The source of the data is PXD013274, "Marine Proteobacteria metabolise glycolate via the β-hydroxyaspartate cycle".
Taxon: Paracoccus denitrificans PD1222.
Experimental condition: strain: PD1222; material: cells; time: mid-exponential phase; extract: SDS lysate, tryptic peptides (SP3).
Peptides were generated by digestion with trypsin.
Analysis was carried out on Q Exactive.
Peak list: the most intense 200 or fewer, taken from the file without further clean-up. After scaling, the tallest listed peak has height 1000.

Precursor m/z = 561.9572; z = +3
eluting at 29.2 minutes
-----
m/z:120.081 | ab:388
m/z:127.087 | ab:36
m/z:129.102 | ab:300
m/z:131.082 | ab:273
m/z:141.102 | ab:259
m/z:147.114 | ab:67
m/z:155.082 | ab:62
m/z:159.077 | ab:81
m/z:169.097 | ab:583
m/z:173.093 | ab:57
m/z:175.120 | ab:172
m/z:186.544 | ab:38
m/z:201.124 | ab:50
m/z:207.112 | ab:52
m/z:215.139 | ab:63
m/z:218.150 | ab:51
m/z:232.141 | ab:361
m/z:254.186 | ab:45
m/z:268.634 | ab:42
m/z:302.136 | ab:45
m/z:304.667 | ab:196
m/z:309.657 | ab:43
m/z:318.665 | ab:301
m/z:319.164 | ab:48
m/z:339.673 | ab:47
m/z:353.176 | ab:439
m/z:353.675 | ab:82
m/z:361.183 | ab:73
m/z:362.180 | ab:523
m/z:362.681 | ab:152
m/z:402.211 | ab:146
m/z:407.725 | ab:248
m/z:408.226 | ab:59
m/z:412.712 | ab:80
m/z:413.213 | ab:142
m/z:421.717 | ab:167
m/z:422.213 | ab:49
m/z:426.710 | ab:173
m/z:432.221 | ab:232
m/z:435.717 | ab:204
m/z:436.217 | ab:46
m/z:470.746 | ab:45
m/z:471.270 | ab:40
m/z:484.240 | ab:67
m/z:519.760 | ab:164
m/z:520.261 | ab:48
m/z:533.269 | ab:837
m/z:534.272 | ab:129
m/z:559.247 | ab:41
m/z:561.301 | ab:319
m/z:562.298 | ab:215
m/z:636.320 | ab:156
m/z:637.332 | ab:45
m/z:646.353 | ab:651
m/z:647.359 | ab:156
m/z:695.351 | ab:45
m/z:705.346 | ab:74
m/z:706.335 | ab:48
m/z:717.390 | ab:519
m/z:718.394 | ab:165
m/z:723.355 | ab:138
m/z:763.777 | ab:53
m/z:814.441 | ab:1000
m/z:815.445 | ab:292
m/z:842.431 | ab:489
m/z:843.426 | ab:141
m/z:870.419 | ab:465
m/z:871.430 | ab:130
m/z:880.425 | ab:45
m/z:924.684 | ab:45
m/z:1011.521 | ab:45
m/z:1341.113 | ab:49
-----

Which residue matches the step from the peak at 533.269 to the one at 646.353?
The gap amounts to 113.084; the matching residue is leucine or isoleucine (L/I) at residue mass 113.084.

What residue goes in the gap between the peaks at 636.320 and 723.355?
gap=87.035; residue=serine (S); residue mass=87.032

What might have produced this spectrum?
SASRPHSFPAITAEGR (prob. 0.99)

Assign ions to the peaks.
y8 814.44, y5 533.27, y6 646.35, internal PA 169.10, b7^2+ 362.18, y7 717.39, prec^2+ 842.43, b8 870.42, b7-H2O^2+ 353.18, immonium F 120.08, y2 232.14, b6^2+ 318.67, y8 M+1 815.45, a2 131.08, internal PA-CO 141.10, y8^2+ 407.73, y4 432.22, b8^2+ 435.72, b8-H2O^2+ 426.71, y1 175.12, y7 M+1 718.39, b10^2+ 519.76, y6 M+1 647.36, b6 636.32, b7^2+ M+1 362.68, b4 402.21, b7 723.36, b8 M+1 871.43, y5 M+1 534.27, b7-H2O^2+ M+1 353.68, b2 159.08, b7-H2O 705.35, y3 361.18, b9^2+ 484.24, internal IT 215.14, internal TA-H2O 155.08, y8^2+ M+1 408.23, internal TA 173.09, b6^2+ M+1 319.16, b7-NH3 706.34, b10^2+ M+1 520.26, b8^2+ M+1 436.22, internal TAE 302.14, b6-H2O^2+ 309.66